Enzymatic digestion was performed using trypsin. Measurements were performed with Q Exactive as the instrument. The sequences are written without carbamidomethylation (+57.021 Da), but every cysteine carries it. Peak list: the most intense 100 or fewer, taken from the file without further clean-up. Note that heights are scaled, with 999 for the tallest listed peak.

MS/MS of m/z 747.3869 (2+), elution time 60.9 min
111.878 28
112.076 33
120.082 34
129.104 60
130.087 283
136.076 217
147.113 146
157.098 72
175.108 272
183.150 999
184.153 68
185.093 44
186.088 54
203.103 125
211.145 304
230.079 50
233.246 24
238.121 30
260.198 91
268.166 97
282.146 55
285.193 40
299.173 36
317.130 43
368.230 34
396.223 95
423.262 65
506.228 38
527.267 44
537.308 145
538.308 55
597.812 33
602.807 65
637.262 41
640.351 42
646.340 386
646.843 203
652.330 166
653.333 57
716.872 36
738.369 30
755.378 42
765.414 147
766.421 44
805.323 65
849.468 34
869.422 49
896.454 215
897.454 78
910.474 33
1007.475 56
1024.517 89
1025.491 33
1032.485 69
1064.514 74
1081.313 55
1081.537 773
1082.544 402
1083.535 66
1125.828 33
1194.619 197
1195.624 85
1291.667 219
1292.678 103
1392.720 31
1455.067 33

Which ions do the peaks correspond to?
147.11 [y(1)] | 260.20 [y(2)] | 423.26 [y(3)] | 537.31 [y(4)] | 652.33 [y(5)] | 765.41 [y(6)] | 896.45 [y(7)] | 1024.52 [y(8)] | 1081.54 [y(9)] | 1194.62 [y(10)] | 597.81 [y(10)^2] | 1291.67 [y(11)] | 646.34 [y(11)^2] | 1392.72 [y(12)] | 203.10 [b(2)] | 129.10 [y(1)-H2O] | 130.09 [y(1)-NH3] | 1064.51 [y(9)-NH3] | 185.09 [b(2)-H2O] | 282.15 [b(3)-H2O] | 175.11 [a(2)] | 183.15 [internal PI-CO] | 186.09 [internal GQ] | 211.15 [internal PI] | 230.08 [internal DN] | 268.17 [internal PIG] | 299.17 [internal IGQ] | 317.13 [internal GQM] | 396.22 [internal PIGQ] | 506.23 [internal IDNY] | 527.27 [internal PIGQM] | 640.35 [internal PIGQMI] | 136.08 [imm. Y] | 184.15 [internal PI-CO M+1] | 538.31 [y(4) M+1] | 646.84 [y(11)^2 M+1] | 653.33 [y(5) M+1] | 766.42 [y(6) M+1] | 897.45 [y(7) M+1] | 1082.54 [y(9) M+1] | 1195.62 [y(10) M+1] | 1292.68 [y(11) M+1]

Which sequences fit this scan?
1. TTPIGQMIDNYLK, 99%

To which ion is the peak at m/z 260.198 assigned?
Peak at m/z 260.198, assigned y(2): the last 2 residues (LK), charge 1+.

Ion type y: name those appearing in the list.
y1, y2, y3, y4, y5, y6, y7, y8, y9, y10, y11 and y12.

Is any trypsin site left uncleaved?
No missed sites.